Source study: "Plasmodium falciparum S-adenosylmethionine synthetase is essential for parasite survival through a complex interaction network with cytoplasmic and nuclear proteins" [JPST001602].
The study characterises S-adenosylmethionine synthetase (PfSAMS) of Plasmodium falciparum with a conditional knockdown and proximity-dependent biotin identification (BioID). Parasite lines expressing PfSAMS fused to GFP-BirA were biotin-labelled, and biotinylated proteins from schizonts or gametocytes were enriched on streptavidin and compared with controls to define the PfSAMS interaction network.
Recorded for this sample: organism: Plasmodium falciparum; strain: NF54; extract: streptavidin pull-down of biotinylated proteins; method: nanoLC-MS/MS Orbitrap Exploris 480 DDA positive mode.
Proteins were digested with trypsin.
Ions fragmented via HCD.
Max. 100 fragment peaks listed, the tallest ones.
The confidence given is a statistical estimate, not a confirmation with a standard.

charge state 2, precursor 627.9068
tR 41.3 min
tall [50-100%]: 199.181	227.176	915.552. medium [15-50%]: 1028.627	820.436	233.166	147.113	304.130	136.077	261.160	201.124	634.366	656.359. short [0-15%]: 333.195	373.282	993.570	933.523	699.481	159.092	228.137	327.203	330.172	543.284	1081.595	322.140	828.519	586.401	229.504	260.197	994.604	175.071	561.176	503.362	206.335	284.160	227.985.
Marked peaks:
y1 147.11
y2 260.20
y3 373.28
y6 699.48
y7 828.52
y8 915.55
y9 1028.63
b2 227.18
a2 199.18
internal IS 201.12
internal LNV 327.20
Match: ILISELNVILK 99%
Molecular formula: C59H107N13O16
Theoretical neutral mass: 1253.7959 Da
Error: +2.5 ppm
Share of listed intensity explained: 55%
Bonds covered: 7 of 10